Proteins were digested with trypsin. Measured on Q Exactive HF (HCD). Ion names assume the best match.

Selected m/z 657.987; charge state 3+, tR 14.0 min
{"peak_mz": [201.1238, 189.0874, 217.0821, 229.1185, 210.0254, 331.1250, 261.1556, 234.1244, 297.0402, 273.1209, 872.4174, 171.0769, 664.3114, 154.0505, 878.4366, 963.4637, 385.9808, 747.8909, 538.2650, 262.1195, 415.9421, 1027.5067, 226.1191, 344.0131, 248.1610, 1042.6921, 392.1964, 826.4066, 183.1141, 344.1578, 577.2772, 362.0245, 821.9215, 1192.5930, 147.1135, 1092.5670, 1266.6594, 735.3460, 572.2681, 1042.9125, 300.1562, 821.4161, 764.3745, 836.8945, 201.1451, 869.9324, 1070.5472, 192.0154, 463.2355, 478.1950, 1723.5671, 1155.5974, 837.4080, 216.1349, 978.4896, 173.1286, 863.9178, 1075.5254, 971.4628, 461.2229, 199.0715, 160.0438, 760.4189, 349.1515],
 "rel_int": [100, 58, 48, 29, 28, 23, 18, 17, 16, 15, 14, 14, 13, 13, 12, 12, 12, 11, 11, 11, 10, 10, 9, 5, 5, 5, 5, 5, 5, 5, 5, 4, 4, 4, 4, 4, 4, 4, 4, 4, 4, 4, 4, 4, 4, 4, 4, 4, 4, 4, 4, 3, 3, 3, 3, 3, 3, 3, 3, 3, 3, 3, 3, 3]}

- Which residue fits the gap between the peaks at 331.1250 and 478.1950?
  The residue mass of phenylalanine (F) is 147.0684, which matches the gap of 147.0700.

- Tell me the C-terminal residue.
  K = lysine.

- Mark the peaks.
  189.0874 (a2), 217.0821 (b2), 331.1250 (b3), 261.1556 (y2), 273.1209 (int. ASN), 664.3114 (y6), 878.4366 (y16++), 963.4637 (y9), 747.8909 (y14++), 392.1964 (y3), 344.1578 (int. ASNA), 577.2772 (y5), 821.9215 (y15++ isotope), 1192.5930 (y11), 147.1135 (y1), 735.3460 (y7), 300.1562 (int. DLA), 821.4161 (y15++), 869.9324 (y16-NH3++), 463.2355 (y4), 478.1950 (b4), 199.0715 (b2-H2O), 349.1515 (int. NFS)

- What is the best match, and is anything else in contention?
  SENFSSKTKDLASNAMNK
Match probability: 0.99

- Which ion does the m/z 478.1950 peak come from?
  The ion at m/z 478.1950 is b4, corresponding to the first 4 residues (SENF), charge 1+.